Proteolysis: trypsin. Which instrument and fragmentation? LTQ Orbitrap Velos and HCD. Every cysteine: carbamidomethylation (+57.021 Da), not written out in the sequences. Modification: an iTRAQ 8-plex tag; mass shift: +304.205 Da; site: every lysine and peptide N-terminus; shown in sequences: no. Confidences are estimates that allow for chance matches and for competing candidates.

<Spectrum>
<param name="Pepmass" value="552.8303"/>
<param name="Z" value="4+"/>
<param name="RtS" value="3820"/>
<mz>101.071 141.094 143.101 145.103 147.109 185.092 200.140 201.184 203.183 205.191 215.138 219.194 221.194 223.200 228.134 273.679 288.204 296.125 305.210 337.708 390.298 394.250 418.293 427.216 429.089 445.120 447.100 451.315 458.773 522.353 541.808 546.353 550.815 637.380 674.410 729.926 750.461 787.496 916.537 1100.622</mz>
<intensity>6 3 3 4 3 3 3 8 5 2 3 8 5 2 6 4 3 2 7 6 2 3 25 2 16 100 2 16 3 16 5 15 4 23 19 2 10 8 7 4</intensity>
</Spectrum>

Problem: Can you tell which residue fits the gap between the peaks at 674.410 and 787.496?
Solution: The gap amounts to 113.086; the matching residue is leucine or isoleucine (L/I) at residue mass 113.084.

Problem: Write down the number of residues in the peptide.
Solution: 14 residues long.

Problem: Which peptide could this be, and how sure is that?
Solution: IQQIETTLNILDAK, probability 99%

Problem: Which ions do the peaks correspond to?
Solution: 101.071 -> imm(Q), 305.210 -> cleaved tag, 390.298 -> a1, 418.293 -> b1, 451.315 -> y1, 522.353 -> y2, 546.353 -> b2, 637.380 -> y3, 674.410 -> b3, 750.461 -> y4, 787.496 -> b4, 916.537 -> b5, 1100.622 -> b7-H2O

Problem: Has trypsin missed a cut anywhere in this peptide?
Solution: No missed sites.

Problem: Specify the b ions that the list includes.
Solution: b1, b2, b3, b4 and b5.

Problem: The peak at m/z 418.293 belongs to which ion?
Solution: The ion b1 accounts for m/z 418.293: the first residue (I), charge 1+.

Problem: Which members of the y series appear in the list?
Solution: y1, y2, y3 and y4.